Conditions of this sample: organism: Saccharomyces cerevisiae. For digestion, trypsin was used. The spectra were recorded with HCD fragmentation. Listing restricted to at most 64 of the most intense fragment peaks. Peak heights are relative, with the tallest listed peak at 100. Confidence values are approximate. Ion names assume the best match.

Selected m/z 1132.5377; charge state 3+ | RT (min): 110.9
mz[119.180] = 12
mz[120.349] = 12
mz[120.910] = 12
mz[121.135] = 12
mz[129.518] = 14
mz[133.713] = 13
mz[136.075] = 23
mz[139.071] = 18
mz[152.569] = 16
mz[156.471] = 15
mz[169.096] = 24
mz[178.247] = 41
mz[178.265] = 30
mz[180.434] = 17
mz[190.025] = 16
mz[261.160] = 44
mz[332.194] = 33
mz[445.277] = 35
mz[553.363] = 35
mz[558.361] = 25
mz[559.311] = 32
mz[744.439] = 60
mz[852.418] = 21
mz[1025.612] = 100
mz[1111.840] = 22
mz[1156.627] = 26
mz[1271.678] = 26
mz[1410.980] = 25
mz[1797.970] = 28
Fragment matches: 332.194 (y3), 445.277 (y4), 558.361 (y5), 744.439 (y6), 1025.612 (y9), 1271.678 (y11), 261.160 (b2), 852.418 (b7-H2O), 169.096 (int. PA), 136.075 (immonium Y)
Hits:
- IFVFEFSM(ox)PSDTSGSAYNQDMPAIWLLNAK 0.55